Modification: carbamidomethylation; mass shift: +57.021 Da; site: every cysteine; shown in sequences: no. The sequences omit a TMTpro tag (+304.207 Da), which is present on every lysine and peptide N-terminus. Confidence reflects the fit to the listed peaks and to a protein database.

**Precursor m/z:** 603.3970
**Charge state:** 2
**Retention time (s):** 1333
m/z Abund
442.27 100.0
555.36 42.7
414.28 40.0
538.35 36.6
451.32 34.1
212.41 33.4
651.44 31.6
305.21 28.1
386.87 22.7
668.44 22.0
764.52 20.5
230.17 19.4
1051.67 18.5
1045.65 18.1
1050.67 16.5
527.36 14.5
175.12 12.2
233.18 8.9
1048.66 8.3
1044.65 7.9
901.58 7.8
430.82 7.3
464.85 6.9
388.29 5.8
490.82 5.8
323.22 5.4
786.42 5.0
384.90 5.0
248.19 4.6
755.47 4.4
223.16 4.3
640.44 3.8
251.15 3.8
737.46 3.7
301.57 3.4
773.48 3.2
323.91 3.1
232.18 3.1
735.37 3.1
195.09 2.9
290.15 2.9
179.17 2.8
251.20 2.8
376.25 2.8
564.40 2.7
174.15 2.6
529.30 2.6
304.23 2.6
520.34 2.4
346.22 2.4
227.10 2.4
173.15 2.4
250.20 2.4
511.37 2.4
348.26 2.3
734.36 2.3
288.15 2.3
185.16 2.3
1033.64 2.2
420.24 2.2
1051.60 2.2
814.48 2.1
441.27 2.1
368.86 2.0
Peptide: HLLLLHR
Posterior probability: 35%
Other possibilities: HLLIIHR (confidence 35%)
Precursor neutral mass: 1204.779 Da
Fragment annotation (best match):
y1	175.12
y5	651.44
y6	764.52
b1	442.27
b2	555.36
b3	668.44
a1	414.28
a2	527.36
a3	640.44
internal-LH-CO	223.16
internal-LH	251.15
tag ion	305.21

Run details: Sample origin: Rattus norvegicus. The sample: material: whole brain. Proteins were digested with trypsin. Precursors were fragmented using HCD; instrument: Orbitrap Fusion.